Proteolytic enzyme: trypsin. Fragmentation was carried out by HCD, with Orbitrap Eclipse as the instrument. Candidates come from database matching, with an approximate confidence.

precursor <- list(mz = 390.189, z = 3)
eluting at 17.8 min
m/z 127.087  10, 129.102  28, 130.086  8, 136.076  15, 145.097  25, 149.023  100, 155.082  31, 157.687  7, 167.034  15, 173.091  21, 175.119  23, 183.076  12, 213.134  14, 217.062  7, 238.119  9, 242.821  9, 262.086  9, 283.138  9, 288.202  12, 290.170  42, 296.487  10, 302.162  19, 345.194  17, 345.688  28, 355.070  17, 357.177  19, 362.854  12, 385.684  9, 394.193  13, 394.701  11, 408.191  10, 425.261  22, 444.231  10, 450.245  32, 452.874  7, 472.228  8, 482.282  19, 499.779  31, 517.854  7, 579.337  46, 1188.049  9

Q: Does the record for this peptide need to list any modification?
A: Yes. Modification(s): oxidation on M3.

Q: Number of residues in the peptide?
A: The peptide has 10 residues.

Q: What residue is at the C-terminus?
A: Arginine, written R.

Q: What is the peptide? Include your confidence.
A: EAM[Oxidation]NQPGHLR
ID confidence: confident, 99%

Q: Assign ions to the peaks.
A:
| m/z | ion |
|---|---|
| 175.119 | y1 |
| 288.202 | y2 |
| 425.261 | y3 |
| 213.134 | y3++ |
| 482.282 | y4 |
| 579.337 | y5 |
| 290.170 | y5++ |
| 345.688 | y6-NH3++ |
| 183.076 | b2-H2O |
| 173.091 | a2 |
| 283.138 | int QPG |